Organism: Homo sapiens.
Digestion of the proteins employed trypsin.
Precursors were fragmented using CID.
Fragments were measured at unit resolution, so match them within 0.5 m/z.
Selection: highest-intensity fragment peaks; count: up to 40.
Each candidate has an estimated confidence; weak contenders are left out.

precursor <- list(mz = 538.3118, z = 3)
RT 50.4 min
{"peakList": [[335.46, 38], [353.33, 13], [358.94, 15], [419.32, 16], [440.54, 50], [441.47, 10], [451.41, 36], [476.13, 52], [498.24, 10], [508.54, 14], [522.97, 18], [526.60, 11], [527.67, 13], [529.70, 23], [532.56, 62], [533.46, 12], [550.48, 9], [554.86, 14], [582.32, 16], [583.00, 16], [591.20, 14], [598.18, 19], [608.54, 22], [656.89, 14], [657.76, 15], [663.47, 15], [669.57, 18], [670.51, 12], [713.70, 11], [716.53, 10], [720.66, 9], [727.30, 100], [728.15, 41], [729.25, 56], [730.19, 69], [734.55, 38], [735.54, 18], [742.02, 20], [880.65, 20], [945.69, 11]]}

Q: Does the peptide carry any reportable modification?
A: Yes, the peptide bears a TMTpro tag on the N-terminus.

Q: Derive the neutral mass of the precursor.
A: By the relation M = (m/z − 1.00728) × 3, M is 1611.914 Da.

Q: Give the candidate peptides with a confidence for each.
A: {"[TMTpro]-AEGTAPLHIFPR": "99%"}

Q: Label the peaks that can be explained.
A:
335.46,y5^2+
419.32,y3
440.54,y7^2+
476.13,y8^2+
526.60,y9^2+
554.86,y10^2+
598.18,b9^2+
663.47,b4
669.57,y5
716.53,b5-H2O
734.55,b5
735.54,b5 isotope

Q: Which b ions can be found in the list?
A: b4, b5 and b9.

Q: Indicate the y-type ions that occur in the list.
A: y3, y5, y7, y8, y9 and y10.

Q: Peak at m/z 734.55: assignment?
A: The ion observed at m/z 734.55 is b5. It represents the first 5 residues (AEGTA), charge 1+.

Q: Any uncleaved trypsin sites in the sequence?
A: Missed cleavages: none.